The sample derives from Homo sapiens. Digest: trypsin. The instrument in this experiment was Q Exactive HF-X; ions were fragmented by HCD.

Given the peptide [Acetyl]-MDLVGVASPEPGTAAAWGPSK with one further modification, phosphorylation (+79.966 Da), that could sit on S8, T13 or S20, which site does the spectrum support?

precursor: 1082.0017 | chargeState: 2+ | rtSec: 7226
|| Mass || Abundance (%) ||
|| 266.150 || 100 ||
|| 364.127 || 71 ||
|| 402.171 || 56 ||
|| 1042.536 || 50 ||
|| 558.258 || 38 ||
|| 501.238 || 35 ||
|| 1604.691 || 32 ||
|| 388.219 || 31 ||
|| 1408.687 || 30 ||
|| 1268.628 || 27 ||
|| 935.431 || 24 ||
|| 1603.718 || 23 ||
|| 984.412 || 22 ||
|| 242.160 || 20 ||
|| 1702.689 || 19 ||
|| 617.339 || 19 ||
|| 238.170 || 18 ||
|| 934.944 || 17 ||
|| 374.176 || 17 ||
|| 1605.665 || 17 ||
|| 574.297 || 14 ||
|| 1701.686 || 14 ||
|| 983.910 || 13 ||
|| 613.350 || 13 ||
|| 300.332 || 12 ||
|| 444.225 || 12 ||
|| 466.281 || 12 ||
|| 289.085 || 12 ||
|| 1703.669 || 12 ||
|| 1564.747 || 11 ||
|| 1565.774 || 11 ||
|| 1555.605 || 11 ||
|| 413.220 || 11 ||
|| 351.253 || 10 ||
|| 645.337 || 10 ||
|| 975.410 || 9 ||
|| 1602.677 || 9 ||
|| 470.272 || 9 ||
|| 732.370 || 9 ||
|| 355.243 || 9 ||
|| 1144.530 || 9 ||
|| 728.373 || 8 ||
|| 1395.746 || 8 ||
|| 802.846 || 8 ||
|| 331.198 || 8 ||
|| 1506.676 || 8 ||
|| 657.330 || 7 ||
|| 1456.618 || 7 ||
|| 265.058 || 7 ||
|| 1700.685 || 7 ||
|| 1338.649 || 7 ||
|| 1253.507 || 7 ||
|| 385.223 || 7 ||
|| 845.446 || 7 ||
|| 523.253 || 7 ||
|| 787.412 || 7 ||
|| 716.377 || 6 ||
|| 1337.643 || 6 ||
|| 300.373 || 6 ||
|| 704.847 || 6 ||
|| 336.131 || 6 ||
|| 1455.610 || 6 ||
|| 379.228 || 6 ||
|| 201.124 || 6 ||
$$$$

The modified site is S8, giving [Acetyl]-MDLVGVAS[Phospho]PEPGTAAAWGPSK. S8, not T13, is consistent with y11 at 1042.536 and y13 at 1268.628. The evidence from y4 at 388.219, y11 at 1042.536 and y13 at 1268.628 fits S8 and not S20.

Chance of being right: 0.99
Fragment matches: 331.198 (y3), 388.219 (y4), 574.297 (y5), 645.337 (y6), 716.377 (y7), 787.412 (y8), 1042.536 (y11), 1268.628 (y13), 1506.676 (y15), 289.085 (b2), 402.171 (b3), 501.238 (b4), 558.258 (b5), 657.330 (b6), 728.373 (b7), 1337.643 (y14-H3PO4), 1408.687 (y15-H3PO4), 704.847 (y15-H3PO4++), 374.176 (a3), 1338.649 (y14-H3PO4 isotope)